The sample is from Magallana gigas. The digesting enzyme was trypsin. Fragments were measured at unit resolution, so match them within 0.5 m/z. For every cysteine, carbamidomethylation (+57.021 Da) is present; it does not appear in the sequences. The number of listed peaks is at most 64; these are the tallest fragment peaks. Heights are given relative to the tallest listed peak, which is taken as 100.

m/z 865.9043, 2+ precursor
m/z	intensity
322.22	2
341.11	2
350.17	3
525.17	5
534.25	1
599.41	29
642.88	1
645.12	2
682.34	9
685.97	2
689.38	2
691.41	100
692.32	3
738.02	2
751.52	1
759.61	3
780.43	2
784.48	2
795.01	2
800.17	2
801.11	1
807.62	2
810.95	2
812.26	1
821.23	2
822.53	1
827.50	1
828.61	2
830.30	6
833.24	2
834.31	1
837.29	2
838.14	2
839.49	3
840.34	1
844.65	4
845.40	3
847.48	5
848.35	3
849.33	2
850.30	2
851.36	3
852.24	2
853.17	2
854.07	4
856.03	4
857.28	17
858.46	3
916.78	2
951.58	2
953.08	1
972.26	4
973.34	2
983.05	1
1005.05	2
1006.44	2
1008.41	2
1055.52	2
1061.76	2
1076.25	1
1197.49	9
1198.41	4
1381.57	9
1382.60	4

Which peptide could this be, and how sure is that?
YWPSPQDPDEVLER
Confidence: confident, 99%

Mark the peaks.
691.41 y12++; 599.41 y10++; 1381.57 y12+; 1197.49 y10+; 682.34 y12-H2O++; 1382.60 y12+ 13C; 972.26 y8+; 839.49 y7-H2O+; 350.17 b2+; 784.48 y13++; 973.34 y8+ 13C

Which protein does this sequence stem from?
protein-tyrosine-phosphatase (CGI_10024646, K1RKL1), residues 565 to 578 (shared; other genes: 3).

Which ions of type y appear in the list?
y8, y10, y12 and y13.